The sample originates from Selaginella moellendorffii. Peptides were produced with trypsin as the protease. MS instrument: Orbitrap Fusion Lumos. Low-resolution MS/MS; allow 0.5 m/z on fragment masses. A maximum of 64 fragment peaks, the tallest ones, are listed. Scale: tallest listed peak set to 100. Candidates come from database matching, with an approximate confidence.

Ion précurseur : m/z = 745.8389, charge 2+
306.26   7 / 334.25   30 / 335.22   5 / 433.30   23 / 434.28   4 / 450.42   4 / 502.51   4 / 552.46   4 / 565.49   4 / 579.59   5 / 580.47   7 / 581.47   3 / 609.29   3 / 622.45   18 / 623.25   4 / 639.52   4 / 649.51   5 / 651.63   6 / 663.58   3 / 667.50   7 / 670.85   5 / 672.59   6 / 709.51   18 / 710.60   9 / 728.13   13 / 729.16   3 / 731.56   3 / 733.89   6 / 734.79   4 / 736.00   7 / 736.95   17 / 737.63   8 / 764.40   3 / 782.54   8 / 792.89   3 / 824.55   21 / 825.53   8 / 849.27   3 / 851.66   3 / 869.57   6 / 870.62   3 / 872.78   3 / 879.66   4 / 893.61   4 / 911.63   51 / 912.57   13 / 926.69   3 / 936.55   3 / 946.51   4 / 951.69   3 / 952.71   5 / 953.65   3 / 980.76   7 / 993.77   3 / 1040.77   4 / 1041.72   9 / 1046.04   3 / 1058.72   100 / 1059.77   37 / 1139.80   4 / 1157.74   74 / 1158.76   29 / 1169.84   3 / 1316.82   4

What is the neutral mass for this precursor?
1489.663 Da [(m/z − 1.00728) × 2].

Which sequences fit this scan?
FWVFSDSGDQFR - 0.99

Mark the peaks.
a2 306.26 | b2 334.25 | b3 433.30 | b3+i 434.28 | y3 450.42 | a4 552.46 | y4 565.49 | b4 580.47 | b4+i 581.47 | y5 622.45 | y5+i 623.25 | a5 639.52 | b5-H2O 649.51 | b5 667.50 | y11²⁺ 672.59 | y6 709.51 | y6+i 710.60 | parent-H2O²⁺ 736.95 | b6 782.54 | y7 824.55 | y7+i 825.53 | b7 869.57 | b7+i 870.62 | y8-H2O 893.61 | y8 911.63 | y8+i 912.57 | b8 926.69 | b9 1041.72 | y9 1058.72 | y9+i 1059.77 | y10 1157.74 | y10+i 1158.76 | b11 1316.82

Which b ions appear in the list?
b2, b3, b4, b5, b6, b7, b8, b9 and b11.

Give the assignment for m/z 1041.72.
The peak at m/z 1041.72 is b9: the first 9 residues (FWVFSDSGD), charge 1+.

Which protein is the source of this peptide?
Laminin G domain-containing protein (SELMODRAFT_445106, D8SFM0), residues 644 to 655; it is shared, with other genes numbering 3.

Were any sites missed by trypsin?
Missed cleavages: none.